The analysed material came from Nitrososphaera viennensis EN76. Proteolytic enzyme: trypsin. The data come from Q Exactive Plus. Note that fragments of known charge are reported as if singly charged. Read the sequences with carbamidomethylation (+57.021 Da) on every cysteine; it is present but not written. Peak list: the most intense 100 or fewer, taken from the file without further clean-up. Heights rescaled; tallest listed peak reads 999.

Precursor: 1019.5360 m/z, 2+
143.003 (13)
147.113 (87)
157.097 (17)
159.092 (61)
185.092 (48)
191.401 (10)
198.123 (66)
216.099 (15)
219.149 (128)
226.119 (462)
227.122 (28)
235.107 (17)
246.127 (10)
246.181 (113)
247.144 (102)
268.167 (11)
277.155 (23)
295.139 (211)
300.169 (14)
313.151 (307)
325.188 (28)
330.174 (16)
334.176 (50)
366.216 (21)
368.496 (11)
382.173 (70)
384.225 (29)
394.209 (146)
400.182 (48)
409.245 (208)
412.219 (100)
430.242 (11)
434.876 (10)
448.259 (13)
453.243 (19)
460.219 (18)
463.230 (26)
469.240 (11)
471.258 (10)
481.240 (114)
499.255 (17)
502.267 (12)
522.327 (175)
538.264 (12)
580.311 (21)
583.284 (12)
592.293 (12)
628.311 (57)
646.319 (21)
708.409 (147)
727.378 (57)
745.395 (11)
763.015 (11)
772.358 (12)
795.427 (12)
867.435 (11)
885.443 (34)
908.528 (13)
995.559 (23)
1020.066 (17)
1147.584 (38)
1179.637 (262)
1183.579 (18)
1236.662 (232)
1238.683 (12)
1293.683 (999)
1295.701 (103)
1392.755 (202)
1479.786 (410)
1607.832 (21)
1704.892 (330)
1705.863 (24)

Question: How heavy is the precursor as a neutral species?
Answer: M = (m/z − 1.00728) × 2 = 2037.057 Da.

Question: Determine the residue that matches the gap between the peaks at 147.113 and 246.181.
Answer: The spacing of 99.068 matches valine (V), whose residue mass is 99.068.

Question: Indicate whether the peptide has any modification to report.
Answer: No reportable modification.

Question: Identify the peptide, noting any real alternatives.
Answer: VFSPQSVGGPSSSLWLYVK - 99%

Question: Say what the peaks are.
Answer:
147.113  y1
246.181  y2
409.245  y3
522.327  y4
708.409  y5
908.528  y7
995.559  y8
1179.637  y10
1236.662  y11
1293.683  y12
1392.755  y13
1479.786  y14
1607.832  y15
1704.892  y16
247.144  b2
334.176  b3
646.319  b6
745.395  b7
795.427  y15-H2O^2+
628.311  b6-H2O
727.378  b7-H2O
219.149  a2
157.097  VG internal
185.092  SP internal
198.123  PQ-CO internal
216.099  QS internal
226.119  PQ internal
235.107  FS internal
277.155  LY internal
295.139  SPQ-H2O internal
300.169  LW internal
313.151  SPQ internal
400.182  SPQS internal
412.219  PQSV internal
460.219  FSPQ internal
469.240  PQSVG internal
159.092  W immonium
227.122  PQ internal iso1

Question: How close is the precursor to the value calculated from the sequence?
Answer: The calculated m/z is 1019.5358, so the error is +0.2 ppm.

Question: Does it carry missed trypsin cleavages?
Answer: No missed sites.

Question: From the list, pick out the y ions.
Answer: y1, y2, y3, y4, y5, y7, y8, y10, y11, y12, y13, y14, y15 and y16.